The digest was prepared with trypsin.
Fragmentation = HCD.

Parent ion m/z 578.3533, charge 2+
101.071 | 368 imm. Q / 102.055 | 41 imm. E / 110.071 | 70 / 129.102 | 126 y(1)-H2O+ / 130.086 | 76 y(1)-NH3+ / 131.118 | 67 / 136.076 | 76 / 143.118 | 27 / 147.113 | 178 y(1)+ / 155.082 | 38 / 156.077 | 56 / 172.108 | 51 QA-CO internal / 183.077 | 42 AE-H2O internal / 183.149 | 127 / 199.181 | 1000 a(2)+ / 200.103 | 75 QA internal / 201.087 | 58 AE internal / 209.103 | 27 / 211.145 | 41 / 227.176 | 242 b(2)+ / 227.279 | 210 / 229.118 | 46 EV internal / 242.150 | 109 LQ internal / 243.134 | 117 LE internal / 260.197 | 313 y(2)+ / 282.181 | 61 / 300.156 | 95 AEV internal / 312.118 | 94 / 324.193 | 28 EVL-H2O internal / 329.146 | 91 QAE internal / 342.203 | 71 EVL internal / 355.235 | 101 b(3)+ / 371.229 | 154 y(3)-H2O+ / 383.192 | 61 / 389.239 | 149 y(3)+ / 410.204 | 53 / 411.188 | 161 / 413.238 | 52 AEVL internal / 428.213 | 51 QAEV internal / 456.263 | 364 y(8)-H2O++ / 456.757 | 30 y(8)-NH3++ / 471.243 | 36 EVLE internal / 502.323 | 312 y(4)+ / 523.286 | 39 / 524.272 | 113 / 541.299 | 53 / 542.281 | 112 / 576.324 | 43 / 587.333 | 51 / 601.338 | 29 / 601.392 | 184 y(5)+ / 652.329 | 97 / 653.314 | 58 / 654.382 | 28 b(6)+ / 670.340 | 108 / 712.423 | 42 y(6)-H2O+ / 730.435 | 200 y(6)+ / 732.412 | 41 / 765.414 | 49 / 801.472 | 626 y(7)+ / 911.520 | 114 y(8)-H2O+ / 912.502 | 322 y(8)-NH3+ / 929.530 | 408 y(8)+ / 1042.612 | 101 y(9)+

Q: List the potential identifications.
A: LLQAEVLELK
Probability correct: 99%

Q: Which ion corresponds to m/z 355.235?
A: mz=355.235; ion=b(3)+; description=the first 3 residues (LLQ), charge 1+

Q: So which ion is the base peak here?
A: The signal at m/z 199.181 is annotated a(2)+: the first 2 residues (LL), charge 1+, minus CO.